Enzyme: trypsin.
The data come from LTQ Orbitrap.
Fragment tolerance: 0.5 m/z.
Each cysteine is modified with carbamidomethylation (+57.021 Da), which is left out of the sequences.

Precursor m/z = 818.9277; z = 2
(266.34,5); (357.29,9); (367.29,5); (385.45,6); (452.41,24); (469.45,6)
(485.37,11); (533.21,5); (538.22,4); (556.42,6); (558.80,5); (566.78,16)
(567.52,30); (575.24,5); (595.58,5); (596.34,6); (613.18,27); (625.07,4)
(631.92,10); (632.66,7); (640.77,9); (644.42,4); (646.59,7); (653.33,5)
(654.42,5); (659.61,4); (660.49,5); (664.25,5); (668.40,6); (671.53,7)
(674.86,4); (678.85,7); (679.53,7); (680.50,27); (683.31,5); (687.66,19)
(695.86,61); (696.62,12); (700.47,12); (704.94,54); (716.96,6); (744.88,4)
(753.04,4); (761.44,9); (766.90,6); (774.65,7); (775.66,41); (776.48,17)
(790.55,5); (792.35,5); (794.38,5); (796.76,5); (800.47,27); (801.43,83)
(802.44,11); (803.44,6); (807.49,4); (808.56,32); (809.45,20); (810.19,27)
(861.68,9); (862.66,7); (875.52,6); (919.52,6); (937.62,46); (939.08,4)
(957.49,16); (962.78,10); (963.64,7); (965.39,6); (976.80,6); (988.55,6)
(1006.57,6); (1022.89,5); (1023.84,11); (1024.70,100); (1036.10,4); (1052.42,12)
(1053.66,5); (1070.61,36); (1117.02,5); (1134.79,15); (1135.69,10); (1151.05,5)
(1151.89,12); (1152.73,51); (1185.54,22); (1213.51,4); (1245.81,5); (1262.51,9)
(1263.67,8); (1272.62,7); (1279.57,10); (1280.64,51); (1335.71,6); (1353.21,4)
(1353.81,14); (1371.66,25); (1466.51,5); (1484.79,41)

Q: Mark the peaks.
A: y2 (266.34), b3 (357.29), y4 (452.41), y8 2+ (469.45), b4 (485.37), y5 (567.52), b5-NH3 (596.34), y11-H2O 2+ (631.92), y6 (680.50), b6-NH3 (683.31), b6 (700.47), y12 2+ (704.94), y13 2+ (761.44), y7-H2O (790.55), y7 (808.56), y7 iso1 (809.45), prec-H2O 2+ (810.19), y8-H2O (919.52), y8 (937.62), b8 (957.49), y9-H2O (1006.57), y9 (1024.70), b9 (1070.61), y10 (1152.73), b10 (1185.54), b11 (1272.62), y11 (1280.64), b12 (1371.66), b13 (1484.79)

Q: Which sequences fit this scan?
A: DLQQQSEQLDSVLK[+6.0201]
Estimated probability: 99%